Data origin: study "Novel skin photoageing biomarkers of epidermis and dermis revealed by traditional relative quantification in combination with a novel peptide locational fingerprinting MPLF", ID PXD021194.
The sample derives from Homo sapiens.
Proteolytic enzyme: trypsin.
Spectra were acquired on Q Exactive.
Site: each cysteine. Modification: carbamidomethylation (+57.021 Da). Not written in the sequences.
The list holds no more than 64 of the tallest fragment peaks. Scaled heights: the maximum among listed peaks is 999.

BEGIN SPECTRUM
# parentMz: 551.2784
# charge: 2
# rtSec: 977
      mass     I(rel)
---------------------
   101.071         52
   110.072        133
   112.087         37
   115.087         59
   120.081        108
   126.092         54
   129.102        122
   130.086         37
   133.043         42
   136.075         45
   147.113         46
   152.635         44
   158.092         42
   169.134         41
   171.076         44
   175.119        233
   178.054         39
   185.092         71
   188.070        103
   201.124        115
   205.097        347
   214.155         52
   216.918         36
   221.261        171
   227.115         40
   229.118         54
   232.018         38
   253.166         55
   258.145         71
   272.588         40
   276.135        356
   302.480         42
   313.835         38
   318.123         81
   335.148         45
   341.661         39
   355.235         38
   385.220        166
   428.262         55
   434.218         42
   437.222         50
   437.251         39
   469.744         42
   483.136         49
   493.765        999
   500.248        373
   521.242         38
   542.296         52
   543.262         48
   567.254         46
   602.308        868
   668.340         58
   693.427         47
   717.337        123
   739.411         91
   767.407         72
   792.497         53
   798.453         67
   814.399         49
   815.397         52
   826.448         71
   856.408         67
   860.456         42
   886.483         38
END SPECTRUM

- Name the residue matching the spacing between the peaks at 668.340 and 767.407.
  That is a gap of 99.067, so it matches valine (V) (residue mass 99.068).

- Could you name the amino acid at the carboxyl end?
  Arginine, i.e. R.

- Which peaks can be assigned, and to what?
  112.087 → R-NH3 immonium
133.043 → C(cam) immonium
158.092 → y1-NH3
175.119 → y1
201.124 → a2
229.118 → b2
318.123 → y2-NH3
335.148 → y2
385.220 → b3
434.218 → y3
437.222 → y7^2
493.765 → y8^2
500.248 → b4
602.308 → y5
668.340 → b6
717.337 → y6
739.411 → a7
767.407 → b7
856.408 → y7-NH3

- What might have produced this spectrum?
  DLRDPAVCR
Chance of being right: 99%